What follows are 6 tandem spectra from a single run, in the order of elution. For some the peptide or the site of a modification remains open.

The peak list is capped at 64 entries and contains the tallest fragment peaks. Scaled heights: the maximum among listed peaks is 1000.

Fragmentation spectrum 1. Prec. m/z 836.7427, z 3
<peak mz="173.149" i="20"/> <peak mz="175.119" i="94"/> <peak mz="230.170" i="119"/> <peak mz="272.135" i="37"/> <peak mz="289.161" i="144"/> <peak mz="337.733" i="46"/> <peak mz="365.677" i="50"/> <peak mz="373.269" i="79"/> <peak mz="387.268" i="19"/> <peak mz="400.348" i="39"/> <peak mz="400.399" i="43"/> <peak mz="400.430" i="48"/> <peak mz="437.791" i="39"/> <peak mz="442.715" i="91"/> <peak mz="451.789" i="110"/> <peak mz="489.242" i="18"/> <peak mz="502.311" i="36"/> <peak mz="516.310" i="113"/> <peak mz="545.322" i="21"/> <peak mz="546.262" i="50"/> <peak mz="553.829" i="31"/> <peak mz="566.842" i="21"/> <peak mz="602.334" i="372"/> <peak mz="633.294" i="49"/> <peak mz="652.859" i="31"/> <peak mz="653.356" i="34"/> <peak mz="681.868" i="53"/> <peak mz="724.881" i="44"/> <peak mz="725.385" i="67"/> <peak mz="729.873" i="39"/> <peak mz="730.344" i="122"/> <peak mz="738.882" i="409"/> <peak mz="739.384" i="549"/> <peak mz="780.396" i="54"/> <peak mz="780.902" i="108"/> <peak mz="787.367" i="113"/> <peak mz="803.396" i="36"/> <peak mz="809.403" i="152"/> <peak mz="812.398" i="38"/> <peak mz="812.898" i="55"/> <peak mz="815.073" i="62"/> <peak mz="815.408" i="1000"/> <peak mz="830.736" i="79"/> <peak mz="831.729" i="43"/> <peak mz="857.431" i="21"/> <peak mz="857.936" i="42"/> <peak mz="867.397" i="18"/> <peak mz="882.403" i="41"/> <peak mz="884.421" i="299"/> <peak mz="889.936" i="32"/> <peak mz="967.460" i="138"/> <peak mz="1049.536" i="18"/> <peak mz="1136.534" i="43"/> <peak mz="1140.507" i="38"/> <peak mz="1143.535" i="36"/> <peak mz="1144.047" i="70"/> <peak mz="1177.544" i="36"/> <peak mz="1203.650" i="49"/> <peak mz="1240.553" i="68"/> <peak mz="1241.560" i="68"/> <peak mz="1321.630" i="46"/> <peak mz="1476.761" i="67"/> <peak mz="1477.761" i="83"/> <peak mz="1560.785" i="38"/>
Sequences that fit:
1. (+229.16)-SK(+229.16)VEEGDTGDM(+15.99)PGPSGAENR with an M+1 precursor	near certain
Modified residues: a TMT 6/10/11-plex tag on the N-terminus, a TMT 6/10/11-plex tag on K2 and oxidation on M11
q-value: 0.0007
Protein match: EH domain binding protein 1-like 1 (Ehbp1l1, A0A8I5ZY32)
Matched peaks:
815.408: parent-CH4SO(3+) iso1
739.384: b10(2+) iso1
738.882: b10(2+)
602.334: b7(2+)
884.421: y9
289.161: y2
967.460: y10-CH4SO
730.344: y7
230.170: cleaved tag
787.367: y8
516.310: b5(2+)
451.789: b4(2+)
175.119: y1
442.715: y9(2+)
1477.761: b10 iso1
830.736: parent-NH3(3+)
1241.560: y13-CH4SO iso1
1240.553: y13-CH4SO
1476.761: b10
815.073: parent-CH4SO(3+)
812.898: b11(2+) iso1
546.262: y5
365.677: y7(2+)
1203.650: b7
633.294: y6
337.733: b2(2+)
729.873: b10-H2O(2+)
812.398: b11(2+)
272.135: y2-NH3
803.396: b11-H2O(2+)
653.356: b8(2+) iso1
652.859: b8(2+)
387.268: b3(2+)
867.397: y9-NH3
489.242: y4

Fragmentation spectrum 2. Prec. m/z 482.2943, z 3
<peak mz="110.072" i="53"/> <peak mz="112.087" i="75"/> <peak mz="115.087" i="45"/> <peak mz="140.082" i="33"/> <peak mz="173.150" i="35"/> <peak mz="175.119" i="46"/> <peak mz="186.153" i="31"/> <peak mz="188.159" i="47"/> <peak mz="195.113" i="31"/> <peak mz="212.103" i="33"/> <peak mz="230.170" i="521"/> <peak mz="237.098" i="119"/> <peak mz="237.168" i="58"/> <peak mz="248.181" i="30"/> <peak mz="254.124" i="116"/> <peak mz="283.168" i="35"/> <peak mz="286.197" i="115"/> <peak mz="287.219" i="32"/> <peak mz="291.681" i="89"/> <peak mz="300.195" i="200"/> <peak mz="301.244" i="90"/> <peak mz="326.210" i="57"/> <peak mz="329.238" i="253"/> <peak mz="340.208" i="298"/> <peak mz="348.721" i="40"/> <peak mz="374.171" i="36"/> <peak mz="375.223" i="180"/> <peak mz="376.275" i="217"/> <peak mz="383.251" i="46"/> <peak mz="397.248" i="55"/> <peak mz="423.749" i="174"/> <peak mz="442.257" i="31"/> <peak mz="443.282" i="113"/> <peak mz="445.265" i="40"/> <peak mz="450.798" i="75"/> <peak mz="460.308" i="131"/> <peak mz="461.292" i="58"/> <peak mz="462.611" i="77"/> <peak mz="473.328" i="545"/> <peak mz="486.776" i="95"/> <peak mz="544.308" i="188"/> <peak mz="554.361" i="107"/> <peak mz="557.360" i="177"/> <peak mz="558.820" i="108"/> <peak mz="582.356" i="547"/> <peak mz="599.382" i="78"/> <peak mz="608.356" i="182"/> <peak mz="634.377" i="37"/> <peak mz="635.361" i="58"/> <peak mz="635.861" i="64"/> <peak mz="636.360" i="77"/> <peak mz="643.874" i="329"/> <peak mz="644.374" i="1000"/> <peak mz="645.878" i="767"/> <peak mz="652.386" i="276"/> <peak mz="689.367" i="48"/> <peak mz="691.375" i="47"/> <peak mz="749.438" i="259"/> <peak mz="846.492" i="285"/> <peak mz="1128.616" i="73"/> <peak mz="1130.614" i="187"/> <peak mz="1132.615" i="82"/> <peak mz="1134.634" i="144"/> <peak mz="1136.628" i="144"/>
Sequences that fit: unassigned

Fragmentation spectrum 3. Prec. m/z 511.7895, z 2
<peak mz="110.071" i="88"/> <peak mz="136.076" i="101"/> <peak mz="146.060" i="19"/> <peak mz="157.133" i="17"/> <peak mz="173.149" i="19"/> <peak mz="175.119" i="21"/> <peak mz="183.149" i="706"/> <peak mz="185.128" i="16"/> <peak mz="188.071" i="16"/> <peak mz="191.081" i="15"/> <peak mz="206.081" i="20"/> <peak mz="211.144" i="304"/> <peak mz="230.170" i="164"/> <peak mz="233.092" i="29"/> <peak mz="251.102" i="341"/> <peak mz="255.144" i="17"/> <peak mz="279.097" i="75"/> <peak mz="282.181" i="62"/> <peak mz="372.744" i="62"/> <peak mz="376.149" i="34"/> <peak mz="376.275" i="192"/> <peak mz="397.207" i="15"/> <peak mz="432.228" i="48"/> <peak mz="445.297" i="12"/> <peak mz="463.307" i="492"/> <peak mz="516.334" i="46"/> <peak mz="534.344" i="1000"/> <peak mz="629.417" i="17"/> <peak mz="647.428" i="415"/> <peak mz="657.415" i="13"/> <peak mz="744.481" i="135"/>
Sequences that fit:
1. DYPLASK(+229.16)	near certain
Modified residues: a TMT 6/10/11-plex tag on K7
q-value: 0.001
Matched peaks:
534.344: y3
183.149: int. PL-CO
463.307: y2
647.428: y4
251.102: a2
211.144: int. PL
376.275: y1
230.170: cleaved tag
744.481: y5
136.076: imm Y
279.097: b2
282.181: int. PLA
372.744: y5(2+)
516.334: y3-H2O
376.149: b3
629.417: y4-H2O
157.133: int. LA-CO
185.128: int. LA
445.297: y2-H2O

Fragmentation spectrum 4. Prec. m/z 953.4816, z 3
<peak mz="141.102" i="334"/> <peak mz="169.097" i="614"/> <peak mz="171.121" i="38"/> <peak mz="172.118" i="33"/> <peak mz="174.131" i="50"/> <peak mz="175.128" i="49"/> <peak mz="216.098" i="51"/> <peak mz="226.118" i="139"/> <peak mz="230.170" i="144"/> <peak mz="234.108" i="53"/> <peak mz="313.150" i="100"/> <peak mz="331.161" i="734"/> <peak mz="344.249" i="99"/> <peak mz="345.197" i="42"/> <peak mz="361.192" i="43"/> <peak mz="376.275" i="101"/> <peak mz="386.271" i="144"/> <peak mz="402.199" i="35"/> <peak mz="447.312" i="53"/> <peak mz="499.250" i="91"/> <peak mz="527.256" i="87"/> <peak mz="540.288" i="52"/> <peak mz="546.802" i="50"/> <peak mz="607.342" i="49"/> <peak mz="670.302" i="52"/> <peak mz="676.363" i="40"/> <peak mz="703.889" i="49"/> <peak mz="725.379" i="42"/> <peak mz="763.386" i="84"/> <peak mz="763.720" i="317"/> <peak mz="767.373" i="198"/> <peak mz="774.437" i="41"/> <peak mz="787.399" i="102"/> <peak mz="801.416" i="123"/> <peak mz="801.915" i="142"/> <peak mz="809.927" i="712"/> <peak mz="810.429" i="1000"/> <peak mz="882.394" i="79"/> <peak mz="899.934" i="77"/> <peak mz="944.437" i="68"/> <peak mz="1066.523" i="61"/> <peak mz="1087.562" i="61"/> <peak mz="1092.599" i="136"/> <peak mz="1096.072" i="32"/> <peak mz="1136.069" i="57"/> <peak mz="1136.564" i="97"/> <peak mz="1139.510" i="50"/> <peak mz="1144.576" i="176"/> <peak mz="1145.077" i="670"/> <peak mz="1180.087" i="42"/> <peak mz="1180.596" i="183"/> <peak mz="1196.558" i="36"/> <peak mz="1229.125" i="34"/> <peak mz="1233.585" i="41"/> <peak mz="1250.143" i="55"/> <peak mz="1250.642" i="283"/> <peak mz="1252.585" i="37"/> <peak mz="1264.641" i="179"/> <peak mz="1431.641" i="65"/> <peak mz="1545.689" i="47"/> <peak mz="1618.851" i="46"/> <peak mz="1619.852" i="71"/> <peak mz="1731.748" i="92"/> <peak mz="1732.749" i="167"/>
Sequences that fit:
1. (+229.16)-RPAAPSAPDSARPDPGASLEDAPAPAGS with an M+1 precursor	very likely
Modified residues: a TMT 6/10/11-plex tag on the N-terminus
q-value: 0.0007
Matched peaks:
810.429: b14(2+) iso1
331.161: y4
809.927: b14(2+)
1145.077: b21(2+) iso1
1180.596: b22(2+) iso1
1144.576: b21(2+)
230.170: cleaved tag
386.271: b1
801.915: b14-NH3(2+) iso1
226.118: int. PGA
1092.599: b9
801.416: b14-NH3(2+)
313.150: y4-H2O
1136.564: b21-NH3(2+) iso1
499.250: y6
527.256: int. PDSAR
1619.852: b14 iso1
1136.069: b21-NH3(2+)
234.108: y3
216.098: y3-H2O
546.802: b9(2+)
703.889: b12(2+)
1618.851: b14
1180.087: b22(2+)
402.199: y5

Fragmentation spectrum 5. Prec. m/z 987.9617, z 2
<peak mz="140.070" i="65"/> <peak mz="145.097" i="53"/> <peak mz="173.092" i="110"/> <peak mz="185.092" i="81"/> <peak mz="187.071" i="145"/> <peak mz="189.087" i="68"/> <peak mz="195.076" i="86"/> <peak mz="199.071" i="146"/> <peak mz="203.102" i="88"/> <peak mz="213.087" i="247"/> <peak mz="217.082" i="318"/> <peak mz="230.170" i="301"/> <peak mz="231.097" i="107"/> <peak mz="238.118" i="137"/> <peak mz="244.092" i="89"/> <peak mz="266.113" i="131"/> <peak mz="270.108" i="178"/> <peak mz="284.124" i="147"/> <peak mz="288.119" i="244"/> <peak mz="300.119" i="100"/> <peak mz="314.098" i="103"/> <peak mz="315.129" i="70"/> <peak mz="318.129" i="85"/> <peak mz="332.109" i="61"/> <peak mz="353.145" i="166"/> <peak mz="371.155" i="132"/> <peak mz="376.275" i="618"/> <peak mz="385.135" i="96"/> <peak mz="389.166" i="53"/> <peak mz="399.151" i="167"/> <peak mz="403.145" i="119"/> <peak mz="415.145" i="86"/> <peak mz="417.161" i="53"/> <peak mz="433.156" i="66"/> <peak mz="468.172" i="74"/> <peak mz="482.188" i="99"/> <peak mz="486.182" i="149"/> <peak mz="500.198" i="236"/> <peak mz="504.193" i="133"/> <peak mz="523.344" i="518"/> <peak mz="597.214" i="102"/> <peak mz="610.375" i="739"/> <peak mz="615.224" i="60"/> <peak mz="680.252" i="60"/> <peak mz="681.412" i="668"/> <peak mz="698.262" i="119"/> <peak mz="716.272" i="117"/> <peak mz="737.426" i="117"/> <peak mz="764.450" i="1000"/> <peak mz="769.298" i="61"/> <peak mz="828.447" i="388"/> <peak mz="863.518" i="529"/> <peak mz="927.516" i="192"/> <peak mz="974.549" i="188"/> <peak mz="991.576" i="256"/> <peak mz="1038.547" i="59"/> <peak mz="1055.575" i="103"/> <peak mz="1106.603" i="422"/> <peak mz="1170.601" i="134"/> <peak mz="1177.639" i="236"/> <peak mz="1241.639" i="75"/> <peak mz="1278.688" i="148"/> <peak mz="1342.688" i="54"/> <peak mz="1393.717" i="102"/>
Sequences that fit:
1. ETADTDTADQVM(+15.99)ASFK(+229.16)	near certain
Modified residues: oxidation on M12 and a TMT 6/10/11-plex tag on K16
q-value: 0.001
Protein match: Alpha-actinin-1 (Actn1, Q9Z1P2)
Matched peaks:
764.450: y5-CH4SO
610.375: y3
681.412: y4
376.275: y1
863.518: y6-CH4SO
523.344: y2
1106.603: y8-CH4SO
828.447: y5
217.082: int. DT
230.170: cleaved tag
991.576: y7-CH4SO
213.087: b2-H2O
288.119: int. TAD
500.198: b5-H2O
1177.639: y9-CH4SO
927.516: y6
270.108: int. TAD-H2O
399.151: b4-H2O
1278.688: y10-CH4SO
284.124: b3-H2O
199.071: int. DT-H2O
187.071: int. AD
1170.601: y8
403.145: int. ADTD
716.272: b7-H2O
173.092: int. TA
231.097: b2
1055.575: y7
314.098: int. DTD-H2O
1393.717: y11-CH4SO
300.119: int. TDT-H2O
244.092: int. DQ
203.102: a2
318.129: int. TDT
1241.639: y9
315.129: int. ADQ
189.087: int. DT-CO
433.156: int. DTDT
332.109: int. DTD
615.224: b6-H2O
1038.547: y7-NH3
1342.688: y10
417.161: b4
389.166: a4
145.097: int. TA-CO

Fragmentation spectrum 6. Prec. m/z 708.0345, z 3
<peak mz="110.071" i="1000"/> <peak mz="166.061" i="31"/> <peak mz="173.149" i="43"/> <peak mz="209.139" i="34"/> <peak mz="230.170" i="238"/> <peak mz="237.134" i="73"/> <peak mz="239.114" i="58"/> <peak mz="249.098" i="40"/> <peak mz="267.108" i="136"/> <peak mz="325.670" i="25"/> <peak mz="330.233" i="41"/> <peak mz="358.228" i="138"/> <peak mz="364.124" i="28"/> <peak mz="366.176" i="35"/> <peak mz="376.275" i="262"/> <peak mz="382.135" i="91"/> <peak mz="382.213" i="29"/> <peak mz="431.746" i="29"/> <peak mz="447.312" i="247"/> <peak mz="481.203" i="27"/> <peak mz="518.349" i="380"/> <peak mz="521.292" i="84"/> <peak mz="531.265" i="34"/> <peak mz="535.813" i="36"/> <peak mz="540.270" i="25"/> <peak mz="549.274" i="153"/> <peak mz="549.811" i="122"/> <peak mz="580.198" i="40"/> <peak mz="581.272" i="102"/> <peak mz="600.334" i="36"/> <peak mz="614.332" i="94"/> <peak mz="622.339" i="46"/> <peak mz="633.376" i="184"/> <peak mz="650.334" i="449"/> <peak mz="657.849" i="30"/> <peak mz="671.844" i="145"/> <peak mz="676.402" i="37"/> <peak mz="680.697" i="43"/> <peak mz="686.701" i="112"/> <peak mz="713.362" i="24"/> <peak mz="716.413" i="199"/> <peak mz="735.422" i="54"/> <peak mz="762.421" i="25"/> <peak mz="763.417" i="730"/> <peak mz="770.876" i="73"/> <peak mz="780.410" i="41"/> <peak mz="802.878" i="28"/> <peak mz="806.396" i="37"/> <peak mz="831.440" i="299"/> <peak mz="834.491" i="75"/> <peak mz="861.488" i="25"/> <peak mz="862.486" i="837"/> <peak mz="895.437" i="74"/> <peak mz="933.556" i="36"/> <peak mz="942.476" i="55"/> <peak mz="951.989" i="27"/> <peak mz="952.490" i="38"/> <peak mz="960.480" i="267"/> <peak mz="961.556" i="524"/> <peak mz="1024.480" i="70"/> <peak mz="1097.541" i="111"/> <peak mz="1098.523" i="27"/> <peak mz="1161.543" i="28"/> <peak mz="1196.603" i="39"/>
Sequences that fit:
1. (+229.16)-QYELVVHEDM(+15.99)DAAK(+229.16)	likely
Matched peaks:
110.071: imm H
862.486: b5
763.417: b4
961.556: b6
650.334: b3
518.349: y3
831.440: y6-CH4SO
960.480: y7-CH4SO
376.275: y1
447.312: y2
230.170: cleaved tag
716.413: y5-CH4SO
633.376: y4
549.274: y8-CH4SO(2+)
671.844: b9(2+)
358.228: b1
267.108: int. HE
549.811: b7(2+)
686.701: parent-CH4SO(3+)
1097.541: y8-CH4SO
581.272: y8(2+)
614.332: b8(2+)
382.135: int. HED
521.292: b2
834.491: a5
895.437: y6
237.134: int. VH
1024.480: y7
239.114: int. HE-CO
735.422: a4
622.339: a3
780.410: y5
330.233: a1
249.098: int. HE-H2O
1196.603: y9-CH4SO
933.556: a6
366.176: int. VHE
209.139: int. VH-CO
364.124: int. HED-H2O
1161.543: y8
802.878: b11(2+)
481.203: int. VHED

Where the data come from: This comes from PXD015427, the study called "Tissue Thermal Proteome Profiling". The sample material stems from Rattus norvegicus. Heated tissue or blood lysates processed with modified SP3, trypsin digestion, TMT10 labelling; shotgun LC-MS/MS on Q Exactive and Orbitrap Fusion Lumos. Proteins were proteolysed with trypsin. Fragmentation: HCD.